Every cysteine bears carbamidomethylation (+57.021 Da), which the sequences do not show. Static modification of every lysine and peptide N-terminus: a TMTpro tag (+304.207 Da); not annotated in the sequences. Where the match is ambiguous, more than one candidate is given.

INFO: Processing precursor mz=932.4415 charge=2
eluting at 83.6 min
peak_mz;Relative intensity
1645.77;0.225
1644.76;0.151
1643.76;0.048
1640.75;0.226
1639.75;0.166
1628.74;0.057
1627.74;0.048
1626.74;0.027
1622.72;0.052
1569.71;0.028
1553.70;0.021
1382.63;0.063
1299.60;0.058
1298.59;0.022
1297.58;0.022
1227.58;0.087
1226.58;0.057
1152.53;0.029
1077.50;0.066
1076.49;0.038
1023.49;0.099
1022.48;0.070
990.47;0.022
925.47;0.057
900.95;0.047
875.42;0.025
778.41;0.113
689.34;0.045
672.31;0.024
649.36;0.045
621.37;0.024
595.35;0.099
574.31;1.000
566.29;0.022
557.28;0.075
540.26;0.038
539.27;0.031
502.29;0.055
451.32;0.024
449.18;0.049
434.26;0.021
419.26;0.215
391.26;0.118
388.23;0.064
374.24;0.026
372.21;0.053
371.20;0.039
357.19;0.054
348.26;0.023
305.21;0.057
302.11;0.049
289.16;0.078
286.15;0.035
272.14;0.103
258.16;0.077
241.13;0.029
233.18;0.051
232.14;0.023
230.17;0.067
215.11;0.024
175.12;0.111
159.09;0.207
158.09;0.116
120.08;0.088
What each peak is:
m/z 120.08: imm. F
m/z 158.09: y1-NH3
m/z 159.09: imm. W
m/z 175.12: y1
m/z 215.11: y2-NH3
m/z 232.14: y2
m/z 258.16: int(WV-CO)
m/z 272.14: y3-NH3
m/z 286.15: int(WV)
m/z 289.16: y3
m/z 302.11: int(WD)
m/z 305.21: intact tag
m/z 371.20: y4-NH3
m/z 388.23: y4
m/z 391.26: a1
m/z 419.26: b1
m/z 449.18: int(FWD)
m/z 502.29: b2-CH4SO
m/z 557.28: y5-NH3
m/z 566.29: b2
m/z 574.31: y5
m/z 649.36: b3-CH4SO
m/z 672.31: y6-NH3
m/z 689.34: y6
m/z 778.41: b4-CH4SO
m/z 875.42: y7
m/z 925.47: b5-CH4SO
m/z 1022.48: y8
m/z 1226.58: b7-CH4SO
m/z 1298.59: y10
Call: NM(+15.99)FEFWDWVGGR, almost certain, 99%
Modifications: oxidation on M2
Molecular formula: C81[13C]7H119N19[15N]2O22S
Intensity explained: 59%
Bond coverage: 10 of 11
Source protein: Glucose-6-phosphate isomerase (Gpi, Q6P6V0)
Location: 262-273
Species: Rattus norvegicus
Residues the ladder does not order: F3-E4

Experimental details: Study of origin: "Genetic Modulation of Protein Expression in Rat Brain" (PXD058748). Species sampled: Rattus norvegicus. The sample: material: whole brain. Digest: trypsin. Instrument: Orbitrap Fusion (fragmentation by HCD).